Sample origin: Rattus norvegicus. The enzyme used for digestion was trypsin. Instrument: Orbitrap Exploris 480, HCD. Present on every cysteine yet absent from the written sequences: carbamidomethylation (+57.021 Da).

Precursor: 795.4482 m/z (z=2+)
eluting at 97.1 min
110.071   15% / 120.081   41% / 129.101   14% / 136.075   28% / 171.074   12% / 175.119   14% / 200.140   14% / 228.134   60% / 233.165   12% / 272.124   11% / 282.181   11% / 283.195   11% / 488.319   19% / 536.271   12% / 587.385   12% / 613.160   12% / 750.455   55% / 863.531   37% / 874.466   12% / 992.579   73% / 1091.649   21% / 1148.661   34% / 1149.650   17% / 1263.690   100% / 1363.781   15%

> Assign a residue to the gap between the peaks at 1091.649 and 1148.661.
The spacing comes out at 57.012. That corresponds to glycine (G), residue mass 57.021.

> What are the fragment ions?
175.119 y1, 488.319 y4, 587.385 y5, 750.455 y6, 863.531 y7, 992.579 y8, 1091.649 y9, 1148.661 y10, 1263.690 y11, 228.134 b2, 200.140 a2, 272.124 internal VDG, 136.075 Imm-Y

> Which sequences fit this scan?
LNVDGVEIYVIVTR (near certain, 99%)

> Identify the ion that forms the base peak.
The peak at m/z 1263.690 is the ion y11, which here means the last 11 residues (DGVEIYVIVTR), charge 1+.

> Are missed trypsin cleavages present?
Missed sites: 0.

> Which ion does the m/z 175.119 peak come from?
The ion observed at m/z 175.119 is y1. It represents the last residue (R), charge 1+.

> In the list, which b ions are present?
b2.